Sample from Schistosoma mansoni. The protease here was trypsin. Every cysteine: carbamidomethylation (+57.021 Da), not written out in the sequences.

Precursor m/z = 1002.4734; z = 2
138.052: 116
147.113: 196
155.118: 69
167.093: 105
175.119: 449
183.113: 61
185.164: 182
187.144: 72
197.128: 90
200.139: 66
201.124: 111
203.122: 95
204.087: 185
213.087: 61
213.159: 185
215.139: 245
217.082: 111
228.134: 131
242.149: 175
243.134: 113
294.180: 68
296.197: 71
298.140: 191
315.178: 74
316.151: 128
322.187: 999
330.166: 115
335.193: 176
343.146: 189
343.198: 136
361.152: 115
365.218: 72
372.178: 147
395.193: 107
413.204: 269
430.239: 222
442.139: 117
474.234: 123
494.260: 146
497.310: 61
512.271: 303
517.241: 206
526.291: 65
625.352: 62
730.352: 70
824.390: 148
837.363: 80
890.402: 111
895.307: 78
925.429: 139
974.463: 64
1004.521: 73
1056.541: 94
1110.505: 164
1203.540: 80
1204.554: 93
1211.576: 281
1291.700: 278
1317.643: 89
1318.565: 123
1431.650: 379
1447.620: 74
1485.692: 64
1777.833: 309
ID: LVCSLGYTNATCSEISTK
Estimated confidence: 0.90
Modified residues: only the fixed ones; Molecular formula: C83H138N22O31S2; Calculated monoisotopic mass: 2002.9340 Da; Precursor error: -0.9 ppm; Explained intensity: 19%; Cleavages seen: 8 of 17; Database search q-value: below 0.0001; Neutral mass: 2002.932 Da
Fragment annotation:
| m/z | ion |
|---|---|
| 1431.650 | y13 |
| 1211.576 | y11 |
| 147.113 | y1 |
| 213.159 | b2 |
| 185.164 | a2 |
| 335.193 | y3 |
| 1110.505 | y10 |
| 824.390 | y7 |
| 925.429 | y8 |